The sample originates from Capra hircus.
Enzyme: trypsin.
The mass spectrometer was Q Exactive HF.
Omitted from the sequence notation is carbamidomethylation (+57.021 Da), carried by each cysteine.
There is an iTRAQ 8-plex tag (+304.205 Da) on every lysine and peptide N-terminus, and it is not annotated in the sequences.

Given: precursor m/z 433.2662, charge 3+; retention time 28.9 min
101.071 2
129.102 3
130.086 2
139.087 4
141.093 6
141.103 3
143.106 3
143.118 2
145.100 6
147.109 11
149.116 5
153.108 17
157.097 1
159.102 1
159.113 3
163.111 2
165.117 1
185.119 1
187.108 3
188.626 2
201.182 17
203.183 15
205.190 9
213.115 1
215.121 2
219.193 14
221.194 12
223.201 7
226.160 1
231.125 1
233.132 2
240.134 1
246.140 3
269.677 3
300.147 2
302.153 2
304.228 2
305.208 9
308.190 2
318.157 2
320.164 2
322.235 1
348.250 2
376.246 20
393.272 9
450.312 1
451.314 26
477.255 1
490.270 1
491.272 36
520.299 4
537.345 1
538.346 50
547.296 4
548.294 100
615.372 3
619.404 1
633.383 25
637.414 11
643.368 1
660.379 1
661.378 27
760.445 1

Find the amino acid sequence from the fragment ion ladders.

Precursor (3+) at m/z 433.2662: neutral mass 1296.777 Da.

y ions read from the C-terminal end; the starting point is water plus a proton (19.018):
y1 451.314: +432.296 = K(+304.21)
y2 538.346: +87.032 = S
y3 637.414: +99.068 = V
MH+ minus the last y ion: 660.37 = an unassigned stretch

b ions: N-terminus first, starting mass one proton (1.007):
b1 376.246: +375.239 = A with the terminal +304.21
b2 491.272: +115.026 = D
b3 548.294: +57.022 = G
b4 661.378: +113.084 = L/I
b5 760.445: +99.067 = V
Subtracting water and the last b ion from MH+: 519.33 = a gap that could be K(+304.21) + S

The peptide ADGIVSK is the match, with a theoretical mass of 1296.786 Da. The steps do not tell L from I, so the letters chosen there are not shown by the ladders.

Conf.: 0.99
Assigned peaks: 159.113 [internal VS-CO], 187.108 [internal VS], 226.160 [y1(2+)], 269.677 [y2(2+)], 305.208 [intact tag], 348.250 [a1], 376.246 [b1], 451.314 [y1], 491.272 [b2], 520.299 [a3], 538.346 [y2], 548.294 [b3], 619.404 [y3-H2O], 633.383 [a4], 637.414 [y3], 643.368 [b4-H2O], 661.378 [b4], 760.445 [b5]